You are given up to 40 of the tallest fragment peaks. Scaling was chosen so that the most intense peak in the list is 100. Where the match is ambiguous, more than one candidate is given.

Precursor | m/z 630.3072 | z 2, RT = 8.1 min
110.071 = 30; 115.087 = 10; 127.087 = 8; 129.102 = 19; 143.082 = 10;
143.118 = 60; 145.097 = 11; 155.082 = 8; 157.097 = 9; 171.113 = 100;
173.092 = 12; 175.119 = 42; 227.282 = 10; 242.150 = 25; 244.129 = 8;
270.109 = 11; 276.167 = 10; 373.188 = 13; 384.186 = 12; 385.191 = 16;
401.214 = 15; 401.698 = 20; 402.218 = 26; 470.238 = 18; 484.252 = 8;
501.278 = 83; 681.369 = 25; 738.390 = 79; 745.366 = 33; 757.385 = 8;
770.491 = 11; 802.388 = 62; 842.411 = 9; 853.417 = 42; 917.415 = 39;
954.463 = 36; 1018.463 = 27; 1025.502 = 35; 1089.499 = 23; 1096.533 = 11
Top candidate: VAATDGPM(+15.99)PQTR
How sure: secure, 99%
Next best: none close
Calculated monoisotopic mass: 1258.5976 Da
Precursor mass error: +1.8 ppm
Matched intensity: 82%
Cleavage: one end was not made by the enzyme
Order not fixed by the main ion series: V1-A2, P7-M8, P9-Q10
Explained peaks:
  175.119 y1
  276.167 y2
  501.278 y4
  745.366 y6
  373.188 y6^2+
  802.388 y7
  401.698 y7^2+
  917.415 y8
  1018.463 y9
  1089.499 y10
  171.113 b2
  242.150 b3
  484.252 y4-17
  681.369 y6-64
  738.390 y7-64
  853.417 y8-64
  954.463 y9-64
  1025.502 y10-64
  1096.533 y11-64
  143.118 a2
  115.087 internal AA-28
  127.087 internal GP-28
  143.082 internal AA
  145.097 internal AT-28
  155.082 internal GP
  173.092 internal AT
  244.129 internal AAT
  270.109 internal DGP

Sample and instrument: Enzyme used for proteolysis: trypsin. Frag. method: HCD.